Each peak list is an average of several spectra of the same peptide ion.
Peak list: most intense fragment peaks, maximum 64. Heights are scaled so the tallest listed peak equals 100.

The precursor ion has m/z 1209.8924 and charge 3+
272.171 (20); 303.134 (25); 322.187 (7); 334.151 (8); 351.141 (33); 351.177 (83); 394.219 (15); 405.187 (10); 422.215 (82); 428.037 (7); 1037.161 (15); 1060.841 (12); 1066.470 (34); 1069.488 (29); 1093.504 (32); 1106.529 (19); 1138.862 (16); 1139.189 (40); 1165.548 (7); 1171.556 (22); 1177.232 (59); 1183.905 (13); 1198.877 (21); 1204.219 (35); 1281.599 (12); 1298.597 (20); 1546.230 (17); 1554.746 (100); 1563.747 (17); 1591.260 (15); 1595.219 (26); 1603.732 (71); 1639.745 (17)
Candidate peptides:
* VNHAPANAQEHEAARPSPQHQYQPPYAS[Phospho]AQPR: 0.45
* VNHAPANAQEHEAARPSPQHQYQPPY[Phospho]ASAQPR: 0.15
Positional isomers that this scan does not fully resolve.
Fragment annotation (best match):
272.171: y2
334.151: b3-NH3
351.177: b3
394.219: a4
405.187: b4-NH3
422.215: b4
1066.470: y9
1138.862: y30^3
1139.189: y30^3 iso1
1165.548: y20^2
1177.232: prec-H3PO4^3
1204.219: prec-NH3^3
1281.599: b23^2
1298.597: b12
1554.746: y28-H3PO4^2
1595.219: y28-NH3^2
1603.732: y28^2

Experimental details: The origin of the sample is Escherichia coli. Fragmentation was carried out by HCD.